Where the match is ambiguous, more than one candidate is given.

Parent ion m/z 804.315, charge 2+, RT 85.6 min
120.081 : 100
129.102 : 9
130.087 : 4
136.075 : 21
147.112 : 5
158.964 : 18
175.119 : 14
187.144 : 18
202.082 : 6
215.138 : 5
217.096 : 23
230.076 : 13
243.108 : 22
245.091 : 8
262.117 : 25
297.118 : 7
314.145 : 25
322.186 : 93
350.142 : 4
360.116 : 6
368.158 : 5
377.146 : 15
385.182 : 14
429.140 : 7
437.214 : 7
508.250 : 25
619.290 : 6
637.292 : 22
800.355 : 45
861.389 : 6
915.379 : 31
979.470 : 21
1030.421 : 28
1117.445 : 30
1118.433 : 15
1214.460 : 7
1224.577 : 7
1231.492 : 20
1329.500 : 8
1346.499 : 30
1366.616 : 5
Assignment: FNDNSDDYEADFR - 0.99
Chemical formula: C68H90N18O28
Monoisotopic mass: 1606.6172 Da
Matched intensity: 72%
Cleavages seen: 11 of 12
Protein: Midasin (MDN1, Q12019)
Neutral mass: 1606.615 Da
Peaks accounted for: 175.119 = y(1); 322.186 = y(2); 437.214 = y(3); 508.250 = y(4); 637.292 = y(5); 800.355 = y(6); 915.379 = y(7); 1030.421 = y(8); 1117.445 = y(9); 1231.492 = y(10); 1346.499 = y(11); 262.117 = b(2); 377.146 = b(3); 619.290 = y(5)-H2O; 1214.460 = y(10)-NH3; 1329.500 = y(11)-NH3; 245.091 = b(2)-NH3; 360.116 = b(3)-NH3; 202.082 = NS internal; 230.076 = ND internal; 120.081 = immonium F; 136.075 = immonium Y

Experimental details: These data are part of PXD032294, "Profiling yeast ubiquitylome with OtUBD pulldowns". Sample from Saccharomyces cerevisiae. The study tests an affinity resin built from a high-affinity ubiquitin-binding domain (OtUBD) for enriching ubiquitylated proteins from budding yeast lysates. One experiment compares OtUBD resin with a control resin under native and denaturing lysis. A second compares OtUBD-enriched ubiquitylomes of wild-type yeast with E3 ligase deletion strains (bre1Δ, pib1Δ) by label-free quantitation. Recorded for this sample: material: whole cell lysate, affinity pulldown eluate; medium: YPD; time: mid-exponential phase. The protease here was trypsin. Spectrometer: Q Exactive.